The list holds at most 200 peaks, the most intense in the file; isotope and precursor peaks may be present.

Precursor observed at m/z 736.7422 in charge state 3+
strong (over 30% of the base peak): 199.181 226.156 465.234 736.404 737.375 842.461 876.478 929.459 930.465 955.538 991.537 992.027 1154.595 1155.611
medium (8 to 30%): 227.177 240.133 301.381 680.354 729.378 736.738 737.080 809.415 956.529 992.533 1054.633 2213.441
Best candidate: ILTEKEQIVPKPEEEVAQK [highly likely]
Mods: none
Formula: C98H166N24O33
Calculated monoisotopic mass: 2207.2049 Da
Mass error: -0.1 ppm
Measured neutral mass: 2207.205 Da
Order not shown by the fragments: T3-E4, K5-Q7, P10-K11, P12-K19
Assignments: 199.18 a2, 226.16 internal PK, 227.18 b2, 465.23 y8²⁺, 736.74 parent³⁺, 842.46 b7, 876.48 y15²⁺, 929.46 y8, 930.47 y8 iso1, 955.54 b8, 991.54 y17²⁺, 1054.63 b9, 1154.60 y10

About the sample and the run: Taxon: Mus musculus. The enzyme used for digestion was trypsin. The fragmentation method was HCD, and the measurements were made on Orbitrap Exploris 480.